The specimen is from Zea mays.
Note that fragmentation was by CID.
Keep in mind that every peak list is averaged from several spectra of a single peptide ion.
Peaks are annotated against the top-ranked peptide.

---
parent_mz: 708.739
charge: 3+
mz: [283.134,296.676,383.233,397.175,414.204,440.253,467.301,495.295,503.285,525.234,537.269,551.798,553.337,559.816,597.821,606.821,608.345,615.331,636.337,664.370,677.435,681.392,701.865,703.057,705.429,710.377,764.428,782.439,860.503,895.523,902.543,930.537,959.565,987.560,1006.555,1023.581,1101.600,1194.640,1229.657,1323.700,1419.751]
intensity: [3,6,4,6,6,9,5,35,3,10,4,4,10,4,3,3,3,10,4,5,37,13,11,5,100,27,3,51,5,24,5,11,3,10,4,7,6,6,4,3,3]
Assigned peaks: internal PGAG at 283.134, b6++ at 296.676, y3 at 383.233, internal PGAGN at 397.175, y4 at 440.253, a5 at 467.301, b5 at 495.295, y9-H2O++ at 503.285, internal PGAGNQ at 525.234, y5 at 553.337, y11++ at 597.821, b13-NH3++ at 606.821, b13++ at 615.331, y6-NH3 at 664.370, a7 at 677.435, y6 at 681.392, y14-NH3++ at 701.865, prec-NH3+++ at 703.057, b7 at 705.429, y14++ at 710.377, y7-H2O at 764.428, y7 at 782.439, y8 at 895.523, a10 at 902.543, b10 at 930.537, a11 at 959.565, b11 at 987.560, y9-NH3 at 1006.555, y9 at 1023.581, b12 at 1101.600, y11 at 1194.640, b13 at 1229.657, y14 at 1419.751
Top candidate: AGRPIPIPGAGNQITQLGHVK
Estimated probability: 0.99
Other possibilities: none close
Modified residues: none | Elemental formula: C94H158N30O26 | Calculated mass: 2123.1964 Da | Share of listed intensity explained: 93%